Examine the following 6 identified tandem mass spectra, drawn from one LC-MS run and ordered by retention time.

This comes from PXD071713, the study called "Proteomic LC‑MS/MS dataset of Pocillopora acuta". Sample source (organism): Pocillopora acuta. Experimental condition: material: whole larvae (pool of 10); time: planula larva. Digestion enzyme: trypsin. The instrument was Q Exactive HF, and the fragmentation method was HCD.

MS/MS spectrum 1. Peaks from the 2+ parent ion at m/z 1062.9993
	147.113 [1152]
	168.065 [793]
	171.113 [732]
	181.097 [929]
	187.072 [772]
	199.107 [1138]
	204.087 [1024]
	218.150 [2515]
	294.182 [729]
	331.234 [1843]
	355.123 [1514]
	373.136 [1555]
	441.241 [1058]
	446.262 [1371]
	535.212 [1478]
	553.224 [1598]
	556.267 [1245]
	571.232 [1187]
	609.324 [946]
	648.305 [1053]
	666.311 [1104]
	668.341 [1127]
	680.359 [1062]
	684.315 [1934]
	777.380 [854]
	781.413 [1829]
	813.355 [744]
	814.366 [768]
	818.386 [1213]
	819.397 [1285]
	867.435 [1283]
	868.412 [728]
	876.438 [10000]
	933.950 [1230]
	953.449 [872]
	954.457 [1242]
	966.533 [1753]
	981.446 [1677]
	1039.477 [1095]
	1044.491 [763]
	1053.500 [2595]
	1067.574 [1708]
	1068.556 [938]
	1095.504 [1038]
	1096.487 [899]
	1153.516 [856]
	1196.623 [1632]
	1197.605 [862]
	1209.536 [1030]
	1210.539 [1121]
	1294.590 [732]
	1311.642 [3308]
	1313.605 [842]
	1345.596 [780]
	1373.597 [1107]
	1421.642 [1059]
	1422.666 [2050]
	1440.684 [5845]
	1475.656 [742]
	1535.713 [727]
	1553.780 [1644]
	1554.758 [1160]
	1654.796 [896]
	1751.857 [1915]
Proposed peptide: EGADPTIEDETGKTAYDIAK via the M+1 peak (99%)
Mods: none | Theoretical neutral mass: 2122.9906 Da | Explained intensity: 67% | Cleavages seen: 17 of 19 | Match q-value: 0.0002 | Source protein: Uncharacterized protein (pdam_00013787, A0A3M6UFL9) | Observed mass: 2123.984 Da (M+1 peak)
Marked peaks: y1 (147.113), y2 (218.150), y3 (331.234), y4 (446.262), y5 (609.324), y6 (680.359), y7 (781.413), y9 (966.533), y10 (1067.574), y11 (1196.623), y12 (1311.642), y13 (1440.684), y14 (1553.780), y14²⁺ (777.380), y15 (1654.796), y16 (1751.857), y16²⁺ (876.438), y17²⁺ (933.950), b2 (187.072), b4 (373.136), b6 (571.232), b7 (684.315), b8 (813.355), y13-H2O (1422.666), y15-NH3²⁺ (819.397), y16-H2O²⁺ (867.435), b4-H2O (355.123), b6-H2O (553.224), b7-H2O (666.311), prec-H2O²⁺ (1053.500), internal PT-CO (171.113), internal PT-H2O (181.097), internal PT (199.107)

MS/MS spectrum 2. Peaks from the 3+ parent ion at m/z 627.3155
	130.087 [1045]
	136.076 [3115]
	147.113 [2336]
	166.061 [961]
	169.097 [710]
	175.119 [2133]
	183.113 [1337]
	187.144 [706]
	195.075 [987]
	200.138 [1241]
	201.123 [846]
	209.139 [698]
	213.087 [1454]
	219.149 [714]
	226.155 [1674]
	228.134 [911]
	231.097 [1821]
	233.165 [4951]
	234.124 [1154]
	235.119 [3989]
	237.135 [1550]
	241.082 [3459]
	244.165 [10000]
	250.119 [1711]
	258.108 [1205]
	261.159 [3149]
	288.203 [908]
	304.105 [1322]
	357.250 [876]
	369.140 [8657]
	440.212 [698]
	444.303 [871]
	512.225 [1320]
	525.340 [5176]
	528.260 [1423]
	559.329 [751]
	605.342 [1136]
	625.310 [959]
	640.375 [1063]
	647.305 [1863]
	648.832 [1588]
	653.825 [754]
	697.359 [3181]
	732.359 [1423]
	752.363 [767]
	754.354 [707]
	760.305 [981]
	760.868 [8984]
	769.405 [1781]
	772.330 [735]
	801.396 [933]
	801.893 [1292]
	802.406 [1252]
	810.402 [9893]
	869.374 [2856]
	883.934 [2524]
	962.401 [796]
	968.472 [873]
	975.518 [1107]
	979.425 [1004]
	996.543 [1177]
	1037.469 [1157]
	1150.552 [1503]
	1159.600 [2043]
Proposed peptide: EEQVPHYNIEDPALPK via the M+1 peak (99%)
Mods: none | Theoretical neutral mass: 1877.9159 Da | Explained intensity: 42% | Cleavages seen: 9 of 15 | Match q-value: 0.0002 | Observed mass: 1878.925 Da (M+1 peak)
Marked peaks: y1 (147.113), y2 (244.165), y3 (357.250), y5 (525.340), y7 (769.405), y9 (996.543), y10 (1159.600), y11²⁺ (648.832), y12²⁺ (697.359), y1-NH3 (130.087), y2-H2O (226.155), y14-NH3²⁺ (802.406), b2-H2O (241.082), b3-H2O (369.140), b8-H2O (979.425), a2 (231.097), internal PHYN (512.225), internal HYNI (528.260), internal PHYNI (625.310), internal PHYNIE (754.354), Y immonium (136.076)

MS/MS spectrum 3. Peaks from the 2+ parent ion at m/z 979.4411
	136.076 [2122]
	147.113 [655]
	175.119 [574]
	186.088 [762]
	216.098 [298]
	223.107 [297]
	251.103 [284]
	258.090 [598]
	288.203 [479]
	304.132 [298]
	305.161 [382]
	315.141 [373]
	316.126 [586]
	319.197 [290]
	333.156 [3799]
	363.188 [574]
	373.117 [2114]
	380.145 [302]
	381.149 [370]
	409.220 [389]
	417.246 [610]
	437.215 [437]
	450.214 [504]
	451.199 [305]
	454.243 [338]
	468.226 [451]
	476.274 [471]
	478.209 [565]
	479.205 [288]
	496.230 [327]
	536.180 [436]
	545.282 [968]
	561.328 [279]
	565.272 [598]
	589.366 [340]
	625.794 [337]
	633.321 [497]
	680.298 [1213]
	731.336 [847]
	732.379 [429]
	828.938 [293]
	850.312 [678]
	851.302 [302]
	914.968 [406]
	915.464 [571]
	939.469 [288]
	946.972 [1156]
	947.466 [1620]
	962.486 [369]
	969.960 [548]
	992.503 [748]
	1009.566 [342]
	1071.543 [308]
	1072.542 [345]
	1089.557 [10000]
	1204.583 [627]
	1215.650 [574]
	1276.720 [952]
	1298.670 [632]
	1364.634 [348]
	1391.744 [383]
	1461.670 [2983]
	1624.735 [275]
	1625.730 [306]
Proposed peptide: QGFYPC(+57.02)DPPYVTDELR via the M+1 peak (99%)
Mods: carbamidomethylation on C6 | Theoretical neutral mass: 1955.8724 Da | Explained intensity: 64% | Cleavages seen: 10 of 15 | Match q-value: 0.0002 | Source protein: Uncharacterized protein (pdam_00012808, A0A3M6T7X9) | Observed mass: 1956.868 Da (M+1 peak)
Marked peaks: y1 (175.119), y2 (288.203), y3 (417.246), y5 (633.321), y8 (992.503), y9 (1089.557), y9²⁺ (545.282), y10 (1204.583), y12 (1461.670), y12²⁺ (731.336), y13 (1624.735), b2 (186.088), b3 (333.156), y9-H2O (1071.543), y9-NH3 (1072.542), b3-H2O (315.141), b3-NH3 (316.126), b4-H2O (478.209), b7-H2O (850.312), b7-NH3 (851.302), a3 (305.161), internal PC(+57.02) (258.090), internal PC(+57.02)D (373.117), internal YPC(+57.02)D (536.180), Y immonium (136.076), y13 isotope (1625.730)

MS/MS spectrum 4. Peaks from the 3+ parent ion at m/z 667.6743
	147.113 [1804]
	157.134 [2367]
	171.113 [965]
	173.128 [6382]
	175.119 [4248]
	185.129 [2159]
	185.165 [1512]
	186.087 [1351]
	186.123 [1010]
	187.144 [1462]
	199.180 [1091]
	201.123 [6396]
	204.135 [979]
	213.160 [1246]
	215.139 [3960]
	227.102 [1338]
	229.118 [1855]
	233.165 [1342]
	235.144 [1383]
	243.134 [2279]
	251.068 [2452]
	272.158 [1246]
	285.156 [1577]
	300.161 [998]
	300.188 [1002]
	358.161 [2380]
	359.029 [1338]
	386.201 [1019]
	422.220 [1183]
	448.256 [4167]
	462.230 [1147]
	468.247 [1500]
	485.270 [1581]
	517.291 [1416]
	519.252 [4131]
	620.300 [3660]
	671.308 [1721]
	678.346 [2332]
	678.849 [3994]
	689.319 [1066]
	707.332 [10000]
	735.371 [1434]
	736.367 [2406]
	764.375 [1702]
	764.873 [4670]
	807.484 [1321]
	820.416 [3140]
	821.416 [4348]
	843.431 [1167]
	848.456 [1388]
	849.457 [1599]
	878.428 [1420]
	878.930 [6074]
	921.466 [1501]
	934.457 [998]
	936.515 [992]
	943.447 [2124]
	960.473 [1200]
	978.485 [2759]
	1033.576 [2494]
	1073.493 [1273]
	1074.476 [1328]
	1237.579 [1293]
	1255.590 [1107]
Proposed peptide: SLANVLFGGYGTLSTGTGER via the M+1 peak (99%)
Mods: none | Theoretical neutral mass: 1999.0011 Da | Explained intensity: 42% | Cleavages seen: 13 of 19 | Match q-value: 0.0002 | Observed mass: 2000.001 Da (M+1 peak)
Marked peaks: y1 (175.119), y4 (462.230), y5 (519.252), y6 (620.300), y7 (707.332), y8 (820.416), y9 (921.466), y10 (978.485), y13 (1255.590), b2 (201.123), b3 (272.158), b4 (386.201), b5 (485.270), y7-H2O (689.319), y10-H2O (960.473), y13-H2O (1237.579), b5-NH3 (468.247), a2 (173.128), internal ANV (285.156), y8 isotope (821.416)

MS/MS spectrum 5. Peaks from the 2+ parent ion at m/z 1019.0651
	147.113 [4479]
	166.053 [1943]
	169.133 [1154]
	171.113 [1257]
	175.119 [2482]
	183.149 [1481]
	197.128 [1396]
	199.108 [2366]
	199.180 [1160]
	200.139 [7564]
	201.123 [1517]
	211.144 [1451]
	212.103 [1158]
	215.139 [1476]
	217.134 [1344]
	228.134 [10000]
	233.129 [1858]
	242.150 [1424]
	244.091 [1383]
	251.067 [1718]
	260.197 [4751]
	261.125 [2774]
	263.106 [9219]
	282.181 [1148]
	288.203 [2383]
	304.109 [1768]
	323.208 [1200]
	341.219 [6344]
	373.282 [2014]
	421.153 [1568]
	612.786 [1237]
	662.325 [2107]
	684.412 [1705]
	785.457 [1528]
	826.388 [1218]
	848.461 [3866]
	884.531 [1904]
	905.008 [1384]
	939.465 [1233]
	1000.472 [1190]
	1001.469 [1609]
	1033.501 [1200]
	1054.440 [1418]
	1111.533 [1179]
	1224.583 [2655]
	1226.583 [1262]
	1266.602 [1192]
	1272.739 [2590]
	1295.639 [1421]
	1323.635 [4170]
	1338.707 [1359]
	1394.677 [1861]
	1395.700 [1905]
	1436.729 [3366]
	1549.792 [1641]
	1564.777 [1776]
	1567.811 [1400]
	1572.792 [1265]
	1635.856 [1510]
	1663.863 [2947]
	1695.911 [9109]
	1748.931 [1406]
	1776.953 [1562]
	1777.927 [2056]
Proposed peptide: NLLPYYPFRDDGLVILK via the M+1 peak (99%)
Mods: none | Theoretical neutral mass: 2035.1142 Da | Explained intensity: 48% | Cleavages seen: 8 of 16 | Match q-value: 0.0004 | Observed mass: 2036.116 Da (M+1 peak)
Marked peaks: y1 (147.113), y2 (260.197), y3 (373.282), y11 (1272.739), y14 (1695.911), y14²⁺ (848.461), y15²⁺ (905.008), b2 (228.134), b3 (341.219), b11 (1394.677), b13 (1564.777), b14 (1663.863), b15 (1776.953), b3-H2O (323.208), a2 (200.139), a14 (1635.856), a15 (1748.931), internal GL (171.113), internal LP-CO (183.149), internal LP (211.144), internal PY-CO (233.129), internal PY (261.125)

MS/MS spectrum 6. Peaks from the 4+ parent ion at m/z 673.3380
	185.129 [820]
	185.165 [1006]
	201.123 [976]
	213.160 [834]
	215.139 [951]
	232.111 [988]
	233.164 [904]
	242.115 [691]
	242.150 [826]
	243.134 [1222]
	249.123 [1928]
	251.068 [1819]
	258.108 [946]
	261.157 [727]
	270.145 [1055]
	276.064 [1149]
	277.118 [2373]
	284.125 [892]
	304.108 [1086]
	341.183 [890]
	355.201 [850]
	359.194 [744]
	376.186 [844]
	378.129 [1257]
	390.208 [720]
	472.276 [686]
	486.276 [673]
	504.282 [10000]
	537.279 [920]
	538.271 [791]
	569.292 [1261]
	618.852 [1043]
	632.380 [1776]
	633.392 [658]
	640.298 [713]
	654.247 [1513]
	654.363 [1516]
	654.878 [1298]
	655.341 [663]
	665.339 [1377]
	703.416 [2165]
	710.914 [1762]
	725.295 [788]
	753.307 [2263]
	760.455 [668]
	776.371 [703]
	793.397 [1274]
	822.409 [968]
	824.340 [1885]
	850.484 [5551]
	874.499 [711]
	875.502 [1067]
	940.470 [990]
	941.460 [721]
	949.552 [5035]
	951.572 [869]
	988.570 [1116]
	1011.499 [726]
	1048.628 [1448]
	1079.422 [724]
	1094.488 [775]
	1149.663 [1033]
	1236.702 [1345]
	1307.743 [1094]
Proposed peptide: FEFDDVAADC(+57.02)VLASTVVFAKPPYK via the M+1 peak (99%)
Mods: carbamidomethylation on C10 | Theoretical neutral mass: 2688.3145 Da | Explained intensity: 62% | Cleavages seen: 15 of 23 | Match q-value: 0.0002 | Source protein: Uncharacterized protein (pdam_00002946, A0A3M6U8U5) | Observed mass: 2689.323 Da (M+1 peak)
Marked peaks: y4 (504.282), y5 (632.380), y6 (703.416), y7 (850.484), y8 (949.552), y9 (1048.628), y10 (1149.663), y11 (1236.702), y11²⁺ (618.852), y12 (1307.743), y12²⁺ (654.363), y13²⁺ (710.914), y14²⁺ (760.455), b2 (277.118), b5 (654.247), b6 (753.307), b7 (824.340), y3-NH3 (390.208), a2 (249.123), internal LA (185.129), internal VL-CO (185.165), internal TV (201.123), internal VL (213.160), internal VAA (242.150), internal AAD (258.108), internal DC(+57.02) (276.064), internal ASTV (359.194), internal FDD (378.129)